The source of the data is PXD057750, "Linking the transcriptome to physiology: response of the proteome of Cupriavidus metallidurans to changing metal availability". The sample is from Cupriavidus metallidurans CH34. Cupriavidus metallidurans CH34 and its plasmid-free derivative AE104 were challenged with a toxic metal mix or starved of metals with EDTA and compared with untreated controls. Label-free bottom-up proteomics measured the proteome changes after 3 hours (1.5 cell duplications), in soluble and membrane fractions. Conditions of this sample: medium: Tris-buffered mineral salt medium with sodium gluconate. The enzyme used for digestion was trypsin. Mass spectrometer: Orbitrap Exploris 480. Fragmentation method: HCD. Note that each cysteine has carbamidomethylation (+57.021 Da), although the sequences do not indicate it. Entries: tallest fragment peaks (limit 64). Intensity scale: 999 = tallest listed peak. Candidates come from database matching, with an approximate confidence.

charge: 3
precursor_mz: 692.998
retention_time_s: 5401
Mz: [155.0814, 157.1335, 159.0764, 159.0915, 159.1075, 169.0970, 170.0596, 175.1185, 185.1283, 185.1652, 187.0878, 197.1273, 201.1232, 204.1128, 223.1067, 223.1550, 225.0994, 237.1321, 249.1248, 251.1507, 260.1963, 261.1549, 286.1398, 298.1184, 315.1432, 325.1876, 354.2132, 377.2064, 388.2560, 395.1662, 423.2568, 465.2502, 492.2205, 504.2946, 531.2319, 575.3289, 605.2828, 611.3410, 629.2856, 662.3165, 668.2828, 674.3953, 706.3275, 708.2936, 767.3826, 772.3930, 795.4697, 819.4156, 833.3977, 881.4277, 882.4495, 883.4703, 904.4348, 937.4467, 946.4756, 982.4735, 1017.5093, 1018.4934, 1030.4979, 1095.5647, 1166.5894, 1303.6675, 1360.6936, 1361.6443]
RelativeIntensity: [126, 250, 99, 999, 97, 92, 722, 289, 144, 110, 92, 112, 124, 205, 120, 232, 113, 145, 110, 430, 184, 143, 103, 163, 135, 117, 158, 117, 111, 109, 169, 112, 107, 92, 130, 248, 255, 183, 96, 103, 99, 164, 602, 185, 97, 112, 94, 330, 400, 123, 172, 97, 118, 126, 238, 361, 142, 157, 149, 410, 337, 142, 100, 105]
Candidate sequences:
1. WQCELGHALYITGNMQR - very high, 99%
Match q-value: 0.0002
Protein match: Uncharacterized protein (Rmet_2491, Q1LKF8)
Organism: Cupriavidus metallidurans
Observed mass: 2075.972 Da
Annotation: [(175.1185, "y_1"), (605.2828, "y_5"), (706.3275, "y_6"), (819.4156, "y_7"), (982.4735, "y_8"), (1095.5647, "y_9"), (1166.5894, "y_10"), (1303.6675, "y_11"), (1360.6936, "y_12"), (315.1432, "b_2"), (531.2319, "y_4-NH3"), (937.4467, "y_16-NH3++"), (298.1184, "b_2-NH3"), (159.0915, "immonium W")]